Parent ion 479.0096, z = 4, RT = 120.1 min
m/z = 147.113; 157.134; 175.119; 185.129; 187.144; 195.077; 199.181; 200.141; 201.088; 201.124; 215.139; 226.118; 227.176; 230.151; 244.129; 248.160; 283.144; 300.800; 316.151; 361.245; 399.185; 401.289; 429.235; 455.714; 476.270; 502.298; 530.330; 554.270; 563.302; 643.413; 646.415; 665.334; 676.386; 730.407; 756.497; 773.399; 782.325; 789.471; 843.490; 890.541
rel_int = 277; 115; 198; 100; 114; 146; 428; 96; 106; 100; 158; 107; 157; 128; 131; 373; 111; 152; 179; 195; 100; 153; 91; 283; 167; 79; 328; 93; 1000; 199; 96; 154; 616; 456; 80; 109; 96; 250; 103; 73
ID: KN(deam)GGLGHMNITLLSDLTK
Probability correct: 0.95
Modifications: deamidation on N2
Molecular formula: C82H141N23O27S
Calculated monoisotopic mass: 1912.0088 Da
Precursor error: +0.3 ppm
Matched intensity: 63%
Protein's organism: Rattus norvegicus
Peak annotations: y1 at 147.11, y2 at 248.16, y3 at 361.25, y4 at 476.27, y5 at 563.30, y6 at 676.39, y7 at 789.47, b2 at 244.13, b7 at 665.33, b9(2+) at 455.71, y2-H2O at 230.15, b2-H2O at 226.12, b11-NH3(2+) at 554.27, int. IT-CO at 187.14, int. LL-CO at 199.18, int. LS at 201.12, int. IT at 215.14, int. LL at 227.18, int. LSD at 316.15, int. LLSD at 429.24

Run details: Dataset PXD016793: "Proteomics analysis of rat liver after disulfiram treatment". The sample was prepared from Rattus norvegicus. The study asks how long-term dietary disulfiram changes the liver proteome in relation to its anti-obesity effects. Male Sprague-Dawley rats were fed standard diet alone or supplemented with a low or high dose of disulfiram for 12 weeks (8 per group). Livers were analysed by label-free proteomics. The peptides result from digestion with trypsin. Spectra from Q Exactive, fragmentation method HCD.